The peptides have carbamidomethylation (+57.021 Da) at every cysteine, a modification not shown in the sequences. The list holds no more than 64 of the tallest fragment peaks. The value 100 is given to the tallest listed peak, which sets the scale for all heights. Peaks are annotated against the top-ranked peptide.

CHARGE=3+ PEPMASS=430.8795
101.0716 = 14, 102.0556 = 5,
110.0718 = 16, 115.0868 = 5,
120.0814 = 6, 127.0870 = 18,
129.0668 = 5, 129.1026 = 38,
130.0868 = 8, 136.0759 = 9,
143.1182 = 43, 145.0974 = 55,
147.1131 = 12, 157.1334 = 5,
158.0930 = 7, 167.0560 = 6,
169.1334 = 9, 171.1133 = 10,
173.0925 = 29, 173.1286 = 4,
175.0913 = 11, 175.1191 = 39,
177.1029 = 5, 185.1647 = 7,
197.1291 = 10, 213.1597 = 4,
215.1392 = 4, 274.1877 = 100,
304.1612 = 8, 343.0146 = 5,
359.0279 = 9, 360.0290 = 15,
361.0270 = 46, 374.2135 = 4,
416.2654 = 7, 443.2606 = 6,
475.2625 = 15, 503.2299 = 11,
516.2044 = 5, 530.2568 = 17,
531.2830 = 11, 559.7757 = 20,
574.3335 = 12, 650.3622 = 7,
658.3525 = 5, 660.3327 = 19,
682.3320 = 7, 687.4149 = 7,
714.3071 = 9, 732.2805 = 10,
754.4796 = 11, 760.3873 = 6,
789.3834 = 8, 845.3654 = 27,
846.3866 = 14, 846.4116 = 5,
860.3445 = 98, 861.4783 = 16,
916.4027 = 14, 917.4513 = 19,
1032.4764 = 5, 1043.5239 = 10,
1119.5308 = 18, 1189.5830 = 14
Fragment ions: 175.1191 [y1 +R] | 274.1877 [y2 +V] | 789.3834 [y6] | 503.2299 [y8++ +TD] | 559.7757 [y9++ +L] | 1189.5830 [y10 +A] | 173.0925 [b2 +TA] | 658.3525 [b6] | 158.0930 [y1-NH3] | 145.0974 [a2] | 516.2044 [int. DRDE] | 102.0556 [imm E]
Likeliest peptide: TALTDRDEDVR (very strong)
Modifications: none; Theoretical neutral mass: 1289.6212 Da; Precursor mass error: -3.5 ppm; Explained intensity: 30%; Protein match: eIF-2-alpha kinase activator GCN1 (SMACR_07644, A0A8S8ZWV6); Protein's organism: Sordaria macrospora; Precursor neutral mass: 1289.617 Da; Order not shown by the fragments: T4-D5, D7-D9

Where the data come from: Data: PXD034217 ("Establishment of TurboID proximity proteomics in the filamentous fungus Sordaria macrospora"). Organism: Sordaria macrospora. Sample conditions: material: mycelium; medium: Sordaria Westergaard's medium with 50 nM biotin and 40 mg/L arginine; time: 4 days growth; treatment: biotin boost 10 µM, 30 min; extract: biotin affinity purification (Strep-Tactin). Peptides were generated by digestion with trypsin. The experiment used Q Exactive HF as its mass spectrometer. Where isotope peaks gave a fragment's charge, it was converted to its singly charged m/z.